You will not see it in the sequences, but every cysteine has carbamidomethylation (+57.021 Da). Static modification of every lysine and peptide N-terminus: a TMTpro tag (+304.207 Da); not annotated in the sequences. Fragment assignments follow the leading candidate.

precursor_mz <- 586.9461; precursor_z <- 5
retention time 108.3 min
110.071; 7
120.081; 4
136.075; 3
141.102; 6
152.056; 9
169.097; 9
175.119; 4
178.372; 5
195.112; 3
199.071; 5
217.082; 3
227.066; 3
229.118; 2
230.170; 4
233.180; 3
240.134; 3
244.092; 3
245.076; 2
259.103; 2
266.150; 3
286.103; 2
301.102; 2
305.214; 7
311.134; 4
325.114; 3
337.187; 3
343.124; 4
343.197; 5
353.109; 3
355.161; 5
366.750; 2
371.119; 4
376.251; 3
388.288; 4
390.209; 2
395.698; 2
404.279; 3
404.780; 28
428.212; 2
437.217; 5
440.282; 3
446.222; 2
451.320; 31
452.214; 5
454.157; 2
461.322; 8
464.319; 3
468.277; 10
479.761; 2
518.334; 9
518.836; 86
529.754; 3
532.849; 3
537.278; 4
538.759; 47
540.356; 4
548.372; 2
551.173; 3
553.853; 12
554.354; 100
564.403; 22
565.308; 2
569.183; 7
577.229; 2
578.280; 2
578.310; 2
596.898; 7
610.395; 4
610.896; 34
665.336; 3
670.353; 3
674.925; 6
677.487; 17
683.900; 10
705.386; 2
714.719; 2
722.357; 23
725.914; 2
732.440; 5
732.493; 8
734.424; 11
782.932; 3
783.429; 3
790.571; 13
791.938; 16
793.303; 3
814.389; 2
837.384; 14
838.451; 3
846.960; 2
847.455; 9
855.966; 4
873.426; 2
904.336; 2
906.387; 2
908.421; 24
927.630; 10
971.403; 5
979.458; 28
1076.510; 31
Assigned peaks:
- H immonium, 110.071
- internal DT-H2O, 199.071
- internal DT, 217.082
- internal LD, 229.118
- internal QD, 244.092
- intact tag, 305.214
- b1, 376.251
- b2 2+, 404.780
- internal DALQ, 428.212
- y1, 451.320
- b3 2+, 461.322
- y5 2+, 464.319
- b4 2+, 518.836
- y6 2+, 532.849
- b5 2+, 554.354
- y2, 564.403
- b6 2+, 610.896
- b7 2+, 674.925
- y3, 677.487
- y9 2+, 683.900
- y10-NH3 2+, 725.914
- b8 2+, 732.440
- y10 2+, 734.424
- y11-H2O 2+, 782.932
- y11-NH3 2+, 783.429
- y4, 790.571
- y11 2+, 791.938
- y12-H2O 2+, 846.960
- y12-NH3 2+, 847.455
- y12 2+, 855.966
- y5, 927.630
Suggested sequence: AKLDALQDTGMNHHLLLK
Estimated confidence: 0.99
Mass error: -1.8 ppm
Explained intensity: 53%
Bonds covered: 15 of 17
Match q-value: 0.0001
Organism: Mus musculus
Observed mass: 2929.694 Da
Order not fixed by the main ion series: G10-N12

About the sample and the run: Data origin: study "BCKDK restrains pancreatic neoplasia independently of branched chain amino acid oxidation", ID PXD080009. The sample originates from Mus musculus. The sample: material: pancreas tissue; extract: phosphopeptide enrichment (Fe-NTA). Digested with trypsin. The fragmentation method was HCD, and the measurements were made on Orbitrap Fusion Lumos.